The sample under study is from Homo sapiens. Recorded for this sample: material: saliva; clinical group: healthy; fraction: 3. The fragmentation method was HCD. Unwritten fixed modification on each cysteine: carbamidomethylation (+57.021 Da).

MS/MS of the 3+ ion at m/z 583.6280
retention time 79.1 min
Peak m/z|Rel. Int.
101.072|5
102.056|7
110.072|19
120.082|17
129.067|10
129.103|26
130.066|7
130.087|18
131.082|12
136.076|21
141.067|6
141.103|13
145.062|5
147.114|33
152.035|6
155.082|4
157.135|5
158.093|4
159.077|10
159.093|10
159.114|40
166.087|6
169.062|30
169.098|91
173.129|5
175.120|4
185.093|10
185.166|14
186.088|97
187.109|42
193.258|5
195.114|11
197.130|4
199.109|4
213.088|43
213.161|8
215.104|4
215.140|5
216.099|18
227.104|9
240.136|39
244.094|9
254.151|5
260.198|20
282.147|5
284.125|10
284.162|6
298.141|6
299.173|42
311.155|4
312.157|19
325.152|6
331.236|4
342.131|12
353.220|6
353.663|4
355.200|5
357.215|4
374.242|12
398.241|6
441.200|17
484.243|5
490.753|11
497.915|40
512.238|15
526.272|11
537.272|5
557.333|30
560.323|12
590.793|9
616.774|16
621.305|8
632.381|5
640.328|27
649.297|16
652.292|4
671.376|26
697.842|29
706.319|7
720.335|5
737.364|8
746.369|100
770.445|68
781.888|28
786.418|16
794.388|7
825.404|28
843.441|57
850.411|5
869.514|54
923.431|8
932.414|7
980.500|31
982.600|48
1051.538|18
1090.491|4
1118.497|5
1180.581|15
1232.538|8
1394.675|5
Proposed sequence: VSAPDVEAHGPEWNLK [0.99]
Mods: none; Chemical formula: C78H117N21O25; Theoretical neutral mass: 1747.8529 Da; Precursor mass error: +5.3 ppm; Protein match: Neuroblast differentiation-associated protein AHNAK (AHNAK, Q09666); Protein positions: 612-627; Organism: Homo sapiens; Neutral mass: 1747.862 Da; Residues the ladder does not order: P11-E12
Ion assignments: y13++ at 746.369, b2-H2O at 169.098, y7 at 843.441, int PD at 213.088, b2 at 187.109, y13+++ at 497.915, a2 at 159.114, b3-H2O at 240.136, y1 at 147.114, y8 at 980.500, y12++ at 697.842, y14++ at 781.888, y15++ at 825.404, y11++ at 640.328, y1-H2O at 129.103, y2 at 260.198, int PDV at 312.157, H immonium at 110.072, y1-NH3 at 130.087, y9 at 1051.538, int PDVE at 441.200, y6 at 786.418, int PDVEAH at 649.297, int PDVEA at 512.238, y10 at 1180.581, y4 at 560.323, int SA-CO at 131.082, y3 at 374.242, y8++ at 490.753, y9++ at 526.272, int SA at 159.077, int APD at 284.125, int PD-CO at 185.093, W immonium at 159.093, int PE at 227.104, y10++ at 590.793, y13-H2O++ at 737.364, E immonium at 102.056, int SA-H2O at 141.067, y12 at 1394.675, b4 at 355.200, int GP at 155.082, int DV at 215.104, y3-NH3 at 357.215, int PE-CO at 199.109
Probably co-isolated: GQLVVNPEALK [z=2] - b2 at 186.088, b3 at 299.173, y3 at 331.236, b4 at 398.241, y5 at 557.333, y6 at 671.376, y7 at 770.445, y8 at 869.514, y9 at 982.600